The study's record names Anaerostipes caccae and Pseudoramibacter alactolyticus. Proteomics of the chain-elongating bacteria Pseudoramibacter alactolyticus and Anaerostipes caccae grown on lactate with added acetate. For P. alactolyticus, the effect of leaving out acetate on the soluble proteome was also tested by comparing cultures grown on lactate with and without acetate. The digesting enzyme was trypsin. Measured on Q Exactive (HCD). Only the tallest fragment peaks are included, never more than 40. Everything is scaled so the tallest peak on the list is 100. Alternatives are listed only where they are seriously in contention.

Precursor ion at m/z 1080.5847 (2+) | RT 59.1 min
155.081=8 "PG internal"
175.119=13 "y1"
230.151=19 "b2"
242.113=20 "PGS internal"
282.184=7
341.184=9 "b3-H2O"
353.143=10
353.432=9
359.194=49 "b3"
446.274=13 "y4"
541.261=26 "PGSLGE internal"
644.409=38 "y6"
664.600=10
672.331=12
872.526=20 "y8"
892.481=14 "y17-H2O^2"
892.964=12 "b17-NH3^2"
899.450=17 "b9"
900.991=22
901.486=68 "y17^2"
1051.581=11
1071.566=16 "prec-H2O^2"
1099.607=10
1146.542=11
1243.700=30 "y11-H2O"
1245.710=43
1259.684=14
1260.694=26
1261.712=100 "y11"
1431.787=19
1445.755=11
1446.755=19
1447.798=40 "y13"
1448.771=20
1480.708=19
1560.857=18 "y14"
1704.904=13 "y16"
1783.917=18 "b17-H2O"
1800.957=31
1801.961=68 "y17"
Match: TKEPGSLGEP[Oxidation]LYLDVVSALR
Est. probability: 50%
Lower-ranked matches: none
Precursor neutral mass: 2159.155 Da